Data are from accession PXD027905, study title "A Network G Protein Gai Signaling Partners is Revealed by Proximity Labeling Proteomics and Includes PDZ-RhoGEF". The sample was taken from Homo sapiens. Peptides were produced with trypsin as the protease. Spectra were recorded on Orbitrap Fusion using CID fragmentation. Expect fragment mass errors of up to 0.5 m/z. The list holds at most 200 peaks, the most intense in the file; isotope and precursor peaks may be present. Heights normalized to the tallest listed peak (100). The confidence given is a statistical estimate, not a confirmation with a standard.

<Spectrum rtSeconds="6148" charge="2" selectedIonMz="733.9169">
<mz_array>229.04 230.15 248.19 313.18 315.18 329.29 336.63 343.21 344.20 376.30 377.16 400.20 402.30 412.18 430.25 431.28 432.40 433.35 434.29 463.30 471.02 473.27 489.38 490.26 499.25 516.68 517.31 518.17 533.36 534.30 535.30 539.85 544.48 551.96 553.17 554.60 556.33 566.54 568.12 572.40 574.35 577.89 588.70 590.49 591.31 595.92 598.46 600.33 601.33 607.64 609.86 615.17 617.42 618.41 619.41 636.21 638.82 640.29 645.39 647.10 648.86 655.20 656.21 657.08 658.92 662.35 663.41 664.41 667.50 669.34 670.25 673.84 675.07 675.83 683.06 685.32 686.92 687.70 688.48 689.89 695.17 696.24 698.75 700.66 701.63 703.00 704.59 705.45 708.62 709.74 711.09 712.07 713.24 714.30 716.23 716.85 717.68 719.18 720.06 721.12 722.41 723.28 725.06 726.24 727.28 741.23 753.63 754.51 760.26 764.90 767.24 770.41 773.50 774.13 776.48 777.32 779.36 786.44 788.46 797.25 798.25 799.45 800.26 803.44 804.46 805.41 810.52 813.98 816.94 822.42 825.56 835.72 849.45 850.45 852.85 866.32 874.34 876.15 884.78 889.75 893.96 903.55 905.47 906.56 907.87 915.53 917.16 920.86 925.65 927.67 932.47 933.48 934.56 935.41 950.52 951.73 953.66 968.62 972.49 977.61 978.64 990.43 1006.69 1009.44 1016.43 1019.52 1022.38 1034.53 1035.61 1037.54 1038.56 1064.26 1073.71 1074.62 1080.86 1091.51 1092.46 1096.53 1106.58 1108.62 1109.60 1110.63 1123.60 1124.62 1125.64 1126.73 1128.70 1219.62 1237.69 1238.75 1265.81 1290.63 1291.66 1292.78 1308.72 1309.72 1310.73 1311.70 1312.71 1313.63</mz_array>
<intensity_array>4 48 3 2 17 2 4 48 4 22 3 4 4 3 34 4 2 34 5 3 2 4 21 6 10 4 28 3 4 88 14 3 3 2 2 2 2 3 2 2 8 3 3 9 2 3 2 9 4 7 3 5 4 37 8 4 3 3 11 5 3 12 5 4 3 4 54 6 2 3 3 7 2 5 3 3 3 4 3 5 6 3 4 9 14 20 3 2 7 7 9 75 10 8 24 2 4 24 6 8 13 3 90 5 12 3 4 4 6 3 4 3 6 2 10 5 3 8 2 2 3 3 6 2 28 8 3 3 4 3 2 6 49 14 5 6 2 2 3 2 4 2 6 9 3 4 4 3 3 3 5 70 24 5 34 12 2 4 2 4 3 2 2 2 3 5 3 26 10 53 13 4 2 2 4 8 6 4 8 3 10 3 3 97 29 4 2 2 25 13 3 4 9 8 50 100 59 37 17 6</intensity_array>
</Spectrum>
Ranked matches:
1. (+229.16)-LSSTWETGK(+229.16), 99%
Formula: C60[13C]8H109N13[15N]2O20
Mass error: +0.7 ppm
Intensity explained: 49%
Bond coverage: 8 of 8
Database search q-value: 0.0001
Organism: Homo sapiens
Residues the ladder does not order: none
Peak annotations:
1124.62,y8
725.06,parent-H2O^2
534.30,y3
933.48,b6
663.41,y4
1037.54,y7
849.45,y5
343.21,b1
618.41,b4
430.25,b2
433.35,y2
950.52,y6
1125.64,y8+i
804.46,b5
517.31,b3
1034.53,b7
934.56,b6+i
376.30,y1
489.38,a3
315.18,a1
850.45,y5+i
535.30,y3+i
1038.56,y7+i
645.39,y4-H2O
776.48,a5
1035.61,b7+i
499.25,b3-H2O
600.33,b4-H2O
1091.51,b8
786.44,b5-H2O
805.41,b5+i
619.41,b4+i
1106.58,y8-H2O
664.41,y4+i
1092.46,b8+i
932.47,y6-H2O
434.29,y2+i
1019.52,y7-H2O
431.28,b2+i
601.33,b4-H2O+i
402.30,a2
377.16,y1+i
518.17,b3+i